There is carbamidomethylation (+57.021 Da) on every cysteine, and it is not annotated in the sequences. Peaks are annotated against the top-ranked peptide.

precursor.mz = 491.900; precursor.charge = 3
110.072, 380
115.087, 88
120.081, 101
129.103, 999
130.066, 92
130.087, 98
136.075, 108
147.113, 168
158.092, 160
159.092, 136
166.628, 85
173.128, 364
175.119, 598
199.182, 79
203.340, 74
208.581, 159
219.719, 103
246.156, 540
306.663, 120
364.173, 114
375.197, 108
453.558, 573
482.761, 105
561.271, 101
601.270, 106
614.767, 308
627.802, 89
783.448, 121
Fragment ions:
175.12	y(1) +R
246.16	y(2) +A
375.20	y(3) +E
561.27	y(4) +W
453.56	y(11)^3
306.66	b(5)^2
364.17	b(6)^2 +D
614.77	b(10)^2
158.09	y(1)-NH3
601.27	y(5)-NH3
627.80	y(10)-NH3^2
159.09	immonium W
Possible peptides:
  DSRRPDEGWEAR [0.99]
Modified residues: none
Chemical formula: C60H92N22O22
Theoretical neutral mass: 1472.6757 Da
Share of listed intensity explained: 49%
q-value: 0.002
Protein: SUN domain-containing protein 2 (SUN2, Q9UH99)
Position in protein: 253-264
Residues whose order the peaks leave open: S2-P5, E7-G8

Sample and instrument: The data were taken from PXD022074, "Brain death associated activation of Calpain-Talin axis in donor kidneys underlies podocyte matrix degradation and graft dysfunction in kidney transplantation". The sample was sourced from Homo sapiens. Conditions of this sample: run type: fraction series; material: kidney cortex biopsy, pooled; fraction: gel slice 12. Digested with trypsin. Instrument used: Q Exactive HF.